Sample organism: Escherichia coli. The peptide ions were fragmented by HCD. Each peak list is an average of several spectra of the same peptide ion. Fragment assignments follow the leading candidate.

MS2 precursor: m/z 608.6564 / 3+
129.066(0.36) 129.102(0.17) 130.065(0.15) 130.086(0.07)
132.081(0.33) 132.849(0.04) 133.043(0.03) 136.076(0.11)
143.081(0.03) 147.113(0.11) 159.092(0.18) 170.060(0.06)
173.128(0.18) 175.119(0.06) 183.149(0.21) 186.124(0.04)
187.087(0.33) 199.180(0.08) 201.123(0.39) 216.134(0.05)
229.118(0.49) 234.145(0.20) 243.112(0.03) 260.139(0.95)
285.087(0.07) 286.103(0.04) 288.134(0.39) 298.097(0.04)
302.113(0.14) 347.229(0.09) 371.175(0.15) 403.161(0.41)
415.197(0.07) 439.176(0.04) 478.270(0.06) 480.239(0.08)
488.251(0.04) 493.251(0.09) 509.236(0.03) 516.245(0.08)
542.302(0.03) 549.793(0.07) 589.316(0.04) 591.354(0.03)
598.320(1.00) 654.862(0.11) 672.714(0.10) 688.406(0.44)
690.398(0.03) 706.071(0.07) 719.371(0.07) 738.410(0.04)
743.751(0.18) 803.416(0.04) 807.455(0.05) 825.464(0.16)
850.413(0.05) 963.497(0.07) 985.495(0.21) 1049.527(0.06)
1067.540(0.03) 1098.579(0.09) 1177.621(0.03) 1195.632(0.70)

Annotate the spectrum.
129.102 is y1-H2O, 130.086 is y1-NH3, 133.043 is Imm-C(cam), 147.113 is y1, 159.092 is Imm-W, 173.128 is internal-LS-CO, 201.123 is internal-LS, 216.134 is y2-H2O, 229.118 is internal-DL, 234.145 is y2, 260.139 is a2, 288.134 is b2, 298.097 is internal-C(+57.02)H, 302.113 is internal-WD, 347.229 is y3, 371.175 is internal-PLC(+57.02), 403.161 is b3, 415.197 is internal-WDL, 478.270 is y4, 488.251 is a4, 493.251 is y8²⁺, 516.245 is b4, 542.302 is internal-PLMLS, 549.793 is y9²⁺, 589.316 is y10-H2O²⁺, 591.354 is y5, 598.320 is y10²⁺, 654.862 is y11²⁺, 688.406 is y6, 807.455 is y7-H2O, 825.464 is y7, 985.495 is y8, 1098.579 is y9, 1177.621 is y10-H2O, 1195.632 is y10

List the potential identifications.
TWDLIPLC(+57.02)HPLMLSK, 99%

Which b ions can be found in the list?
b2, b3 and b4.

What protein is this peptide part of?
Cyclic pyranopterin monophosphate synthase (moaC, P0A738), residues 69 to 83.